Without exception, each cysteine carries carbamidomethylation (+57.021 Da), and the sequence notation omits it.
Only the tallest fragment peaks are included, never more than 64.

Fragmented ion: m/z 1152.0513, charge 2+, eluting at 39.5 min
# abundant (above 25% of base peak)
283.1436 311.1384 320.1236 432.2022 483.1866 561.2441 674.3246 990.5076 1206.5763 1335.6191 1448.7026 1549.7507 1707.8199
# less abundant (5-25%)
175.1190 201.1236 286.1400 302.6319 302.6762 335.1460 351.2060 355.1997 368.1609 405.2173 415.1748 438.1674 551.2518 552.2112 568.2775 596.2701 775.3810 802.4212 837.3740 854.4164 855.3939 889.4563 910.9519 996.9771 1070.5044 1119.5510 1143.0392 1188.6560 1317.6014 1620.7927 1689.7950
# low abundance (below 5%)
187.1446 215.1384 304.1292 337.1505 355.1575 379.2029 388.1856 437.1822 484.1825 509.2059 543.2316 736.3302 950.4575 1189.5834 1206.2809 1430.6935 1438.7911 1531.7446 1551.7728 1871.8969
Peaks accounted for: 175.1190 y1 +R; 335.1460 y2 +C; 432.2022 y3 +P; 561.2441 y4 +E; 674.3246 y5 +L; 802.4212 y6 +K; 889.4563 y7 +S; 990.5076 y8 +T; 1119.5510 y9 +E; 1206.5763 y10 +S; 1335.6191 y11 +E; 1448.7026 y12 +L; 1549.7507 y13 +T; 775.3810 y13^2+; 1620.7927 y14 +A; 1707.8199 y15 +S; 854.4164 y15^2+; 910.9519 y16^2+ +I; 996.9771 y18^2+ +GD; 1070.5044 y19^2+ +F; 311.1384 b2 +YF; 368.1609 b3 +G; 483.1866 b4 +D; 596.2701 b5 +I; 855.3939 b8 +SAT; 1871.8969 b17; 415.1748 y3-17; 543.2316 y4-18; 1317.6014 y11-18; 1430.6935 y12-18; 1531.7446 y13-18; 1689.7950 y15-18; 736.3302 b7-18; 837.3740 b8-18; 950.4575 b9-18; 283.1436 a2; 568.2775 a5; 1143.0392 parent-18^2+; 187.1446 TL-28 internal; 201.1236 IS internal; 215.1384 TL internal; 286.1400 GDI internal; 320.1236 FGD internal
Candidate peptides: {"YFGDISATLESETSKLEPCR": "secure, 99%"}
Molecular formula: C99H155N25O36S
Theoretical neutral mass: 2302.0787 Da
Error: +4.0 ppm
Intensity explained: 87%
Cleavages seen: 19 of 19
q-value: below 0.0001
From protein: Mitochondrial-processing peptidase subunit beta (EmuJ_000113700, A0A087VZ00)
Residues whose order the peaks leave open: none

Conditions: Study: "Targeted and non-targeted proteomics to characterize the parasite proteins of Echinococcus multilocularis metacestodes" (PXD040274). The sample was sourced from Echinococcus multilocularis. Sample conditions: material: metacestode vesicle tissue; method: nanoLC C18, Q Exactive, data-dependent label-free. The protein sample was treated with trypsin for digestion. Peptides were fragmented with HCD.